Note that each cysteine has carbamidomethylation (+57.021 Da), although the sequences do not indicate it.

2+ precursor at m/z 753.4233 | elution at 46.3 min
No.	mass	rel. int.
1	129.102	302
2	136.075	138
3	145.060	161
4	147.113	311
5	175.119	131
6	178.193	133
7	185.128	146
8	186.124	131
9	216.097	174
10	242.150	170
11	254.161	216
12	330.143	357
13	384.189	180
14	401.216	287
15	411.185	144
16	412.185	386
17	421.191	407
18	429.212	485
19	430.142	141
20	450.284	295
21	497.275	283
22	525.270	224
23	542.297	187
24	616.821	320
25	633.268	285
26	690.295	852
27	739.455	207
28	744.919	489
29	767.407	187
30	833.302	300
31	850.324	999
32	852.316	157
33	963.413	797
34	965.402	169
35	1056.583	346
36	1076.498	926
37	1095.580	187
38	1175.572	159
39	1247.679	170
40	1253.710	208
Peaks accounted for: 175.119 [y1], 450.284 [y3], 739.455 [b6], 744.919 [precursor-NH3 2+], 767.407 [y6], 1056.583 [b9]
Call: RQLLLDTTDKFR
Certainty: 90%
Mods: none
Chemical formula: C66H112N20O20
Calculated monoisotopic mass: 1504.8362 Da
Precursor error: -2.7 ppm
Explained intensity: 14%
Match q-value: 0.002
Protein's organism: Homo sapiens

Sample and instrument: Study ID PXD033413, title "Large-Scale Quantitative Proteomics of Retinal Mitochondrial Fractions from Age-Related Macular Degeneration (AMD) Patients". Taxonomy: Homo sapiens. The digestion used trypsin. Measurements were performed with Orbitrap Fusion Lumos as the instrument.